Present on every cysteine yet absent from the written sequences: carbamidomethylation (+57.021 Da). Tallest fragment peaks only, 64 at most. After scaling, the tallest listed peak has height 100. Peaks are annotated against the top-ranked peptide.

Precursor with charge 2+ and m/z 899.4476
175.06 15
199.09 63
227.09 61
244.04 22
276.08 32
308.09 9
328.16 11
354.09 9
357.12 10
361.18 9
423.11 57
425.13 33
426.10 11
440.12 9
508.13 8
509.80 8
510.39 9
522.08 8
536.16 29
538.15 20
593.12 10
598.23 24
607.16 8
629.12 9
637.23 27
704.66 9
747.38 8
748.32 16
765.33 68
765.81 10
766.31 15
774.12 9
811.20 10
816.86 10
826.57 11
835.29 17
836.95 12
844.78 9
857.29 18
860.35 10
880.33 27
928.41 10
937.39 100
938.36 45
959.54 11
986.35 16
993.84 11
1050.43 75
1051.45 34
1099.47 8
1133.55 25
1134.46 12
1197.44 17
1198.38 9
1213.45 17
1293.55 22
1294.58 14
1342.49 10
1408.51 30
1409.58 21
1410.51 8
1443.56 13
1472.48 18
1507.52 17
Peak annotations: 937.39 y8; 1050.43 y9; 765.33 y6; 199.09 a2; 227.09 b2; 423.11 y3; 938.36 y8 iso1; 1051.45 y9 iso1; 276.08 y2; 536.16 y4; 637.23 y5; 880.33 y7; 1472.48 y12; 1197.44 y10; 748.32 y6-NH3 or b6; 175.06 y1; 1198.38 y10 iso1; 308.09 b3-H2O; 747.38 y6-H2O
Proposed peptide: LLVDCM[+15.9949]LGDQTLFTR, 99%
Calculated monoisotopic mass: 1796.8801 Da
Error: +0.3 ppm
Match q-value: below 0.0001
Taxon: Trichodesmium erythraeum
Precursor neutral mass: 1796.881 Da

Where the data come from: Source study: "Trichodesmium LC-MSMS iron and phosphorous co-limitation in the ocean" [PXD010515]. Origin (species): Trichodesmium erythraeum IMS101. Conditions of this sample: strain: IMS101. Peptides were generated by digestion with trypsin. MS/MS acquired on Orbitrap Fusion. Fragments were measured at unit resolution, so match them within 0.5 m/z.